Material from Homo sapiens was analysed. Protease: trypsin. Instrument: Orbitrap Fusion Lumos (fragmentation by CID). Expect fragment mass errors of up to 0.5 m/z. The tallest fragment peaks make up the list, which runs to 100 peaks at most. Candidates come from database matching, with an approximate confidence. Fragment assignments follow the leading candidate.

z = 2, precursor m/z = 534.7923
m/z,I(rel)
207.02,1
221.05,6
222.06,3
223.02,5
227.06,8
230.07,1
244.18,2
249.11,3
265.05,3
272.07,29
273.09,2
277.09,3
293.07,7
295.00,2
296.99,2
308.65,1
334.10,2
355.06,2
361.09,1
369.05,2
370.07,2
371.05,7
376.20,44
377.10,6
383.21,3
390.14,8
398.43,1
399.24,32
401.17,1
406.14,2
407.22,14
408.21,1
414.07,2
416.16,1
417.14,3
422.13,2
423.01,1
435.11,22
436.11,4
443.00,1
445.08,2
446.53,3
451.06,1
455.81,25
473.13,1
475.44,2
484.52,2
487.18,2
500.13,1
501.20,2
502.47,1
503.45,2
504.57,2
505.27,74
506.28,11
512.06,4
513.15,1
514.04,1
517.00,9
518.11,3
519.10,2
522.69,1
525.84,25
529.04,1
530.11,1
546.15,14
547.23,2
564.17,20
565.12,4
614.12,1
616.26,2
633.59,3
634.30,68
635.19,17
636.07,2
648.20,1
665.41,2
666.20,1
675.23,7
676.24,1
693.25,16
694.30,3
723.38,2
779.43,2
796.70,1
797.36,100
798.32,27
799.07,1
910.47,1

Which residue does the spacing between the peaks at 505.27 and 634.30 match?
The residue matching the gap of 129.03 is glutamate (E), residue mass 129.04.

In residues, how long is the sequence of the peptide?
Length: 7 residues.

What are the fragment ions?
  376.20 y1+
  505.27 y2+
  634.30 y3+
  797.36 y4+
  399.24 y4++
  455.81 y5++
  272.07 b3+
  435.11 b4+
  564.17 b5+
  693.25 b6+
  417.14 b4-H2O+
  546.15 b5-H2O+
  675.23 b6-H2O+
  407.22 a4+
  525.84 p-H2O++
  377.10 y1+ isotope
  436.11 b4+ isotope
  506.28 y2+ isotope
  547.23 b5-H2O+ isotope
  565.12 b5+ isotope
  635.19 y3+ isotope
  676.24 b6-H2O+ isotope
  694.30 b6+ isotope
  798.32 y4+ isotope

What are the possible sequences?
TGIYEEK[TMT6plex] [99%]